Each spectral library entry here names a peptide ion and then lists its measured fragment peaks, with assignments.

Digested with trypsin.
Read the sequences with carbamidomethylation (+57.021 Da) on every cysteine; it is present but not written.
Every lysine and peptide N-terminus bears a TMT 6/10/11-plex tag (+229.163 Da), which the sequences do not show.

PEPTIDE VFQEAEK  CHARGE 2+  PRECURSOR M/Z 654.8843
(230.169,999) whole tag;
(1151.630,164);
(188.158,134);
(980.524,134) y6;
(329.238,97) b1;
(301.243,90) a1;
(176.158,89);
(1150.630,88);
(705.399,78) y4;
(733.406,67) b4;
(833.455,67) y5;
(576.355,67) y3;
(175.155,62);
(476.306,58) b2;
(604.364,53) b3;
(229.172,51);
(120.080,46) immonium F;
(376.274,44) y1;
(933.484,40) b6;
(646.370,39) parent-NH3++;
(1079.594,38);
(230.188,35);
(505.317,34) y2;
(165.101,33);
(804.444,32) b5;
(951.498,31);
(645.876,28) parent-H2O++;
(158.133,27);
(173.149,26);
(159.131,24);
(186.151,22);
(276.134,21);
(157.131,21);
(816.429,21) y5-NH3;
(1134.611,18);
(1133.605,15);
(219.148,15);
(448.313,12) a2;
(823.400,10);
(979.522,10)
Probability correct: 99%